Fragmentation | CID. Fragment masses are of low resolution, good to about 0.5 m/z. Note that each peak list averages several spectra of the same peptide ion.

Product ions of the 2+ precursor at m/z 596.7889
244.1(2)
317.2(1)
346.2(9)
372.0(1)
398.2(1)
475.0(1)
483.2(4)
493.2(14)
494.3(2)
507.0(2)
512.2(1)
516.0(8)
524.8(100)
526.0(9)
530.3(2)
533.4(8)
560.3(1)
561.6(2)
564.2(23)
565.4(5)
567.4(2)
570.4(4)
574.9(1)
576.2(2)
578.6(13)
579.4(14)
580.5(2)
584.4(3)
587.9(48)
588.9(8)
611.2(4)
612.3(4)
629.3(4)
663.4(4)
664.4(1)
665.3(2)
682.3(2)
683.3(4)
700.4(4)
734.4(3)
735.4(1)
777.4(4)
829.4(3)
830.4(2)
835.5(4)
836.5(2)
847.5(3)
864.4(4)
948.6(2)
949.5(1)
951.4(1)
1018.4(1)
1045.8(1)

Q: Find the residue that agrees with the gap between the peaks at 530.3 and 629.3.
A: They sit 99.0 apart, and that matches valine (V) (residue mass 99.1).

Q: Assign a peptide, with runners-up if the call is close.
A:
  GSPSSNVAFGNR | confident

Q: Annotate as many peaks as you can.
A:
mz,ion
346.2,y3
493.2,y4
494.3,y4 isotope
524.8,y10^2+
530.3,b6
564.2,y5
587.9,precursor-H2O^2+
611.2,b7-H2O
612.3,b7-NH3
629.3,b7
663.4,y6
664.4,y6 isotope
683.3,b8-NH3
700.4,b8
777.4,y7
829.4,b9-H2O
864.4,y8